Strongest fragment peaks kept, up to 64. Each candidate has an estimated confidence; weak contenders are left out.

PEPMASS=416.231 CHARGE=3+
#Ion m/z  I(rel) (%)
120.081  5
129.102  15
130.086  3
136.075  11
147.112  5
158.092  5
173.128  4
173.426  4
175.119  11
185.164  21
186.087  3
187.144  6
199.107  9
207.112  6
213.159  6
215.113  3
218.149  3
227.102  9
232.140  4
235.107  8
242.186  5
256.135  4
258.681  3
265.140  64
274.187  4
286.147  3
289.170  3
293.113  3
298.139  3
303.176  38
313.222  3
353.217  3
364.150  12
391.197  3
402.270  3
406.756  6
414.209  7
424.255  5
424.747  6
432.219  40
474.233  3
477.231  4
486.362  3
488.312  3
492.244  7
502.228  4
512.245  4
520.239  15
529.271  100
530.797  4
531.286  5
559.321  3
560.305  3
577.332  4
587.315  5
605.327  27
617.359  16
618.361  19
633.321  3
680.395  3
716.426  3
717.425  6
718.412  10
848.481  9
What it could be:
1) LKAYEIPEAGR 99%
PTMs: none; Theoretical neutral mass: 1245.6717 Da; Explained intensity: 66%; Bond coverage: 8 of 10; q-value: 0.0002; Stretches of unproven order: L1-K2, Y4-E5
Ion assignments: immonium Y 136.08; y1-NH3 158.09; y1 175.12; int(PE-CO) 199.11; int(AY-CO) 207.11; y2-NH3 215.11; int(PE) 227.10; y2 232.14; int(AY) 235.11; b2 242.19; y5-H2O++ 256.14; y5++ 265.14; y3-NH3 286.15; int(YE) 293.11; int(PEA) 298.14; y3 303.18; b3 313.22; int(AYE) 364.15; y4-H2O 414.21; y4 432.22; int(AYEI) 477.23; int(KAYE) 492.24; y5-NH3 512.25; y5 529.27; a5 577.33; b5-H2O 587.32; b5 605.33; b6 718.41

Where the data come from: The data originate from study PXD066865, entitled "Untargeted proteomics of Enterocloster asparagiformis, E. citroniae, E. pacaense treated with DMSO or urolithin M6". Proteins were digested with trypsin. The data come from Orbitrap Fusion.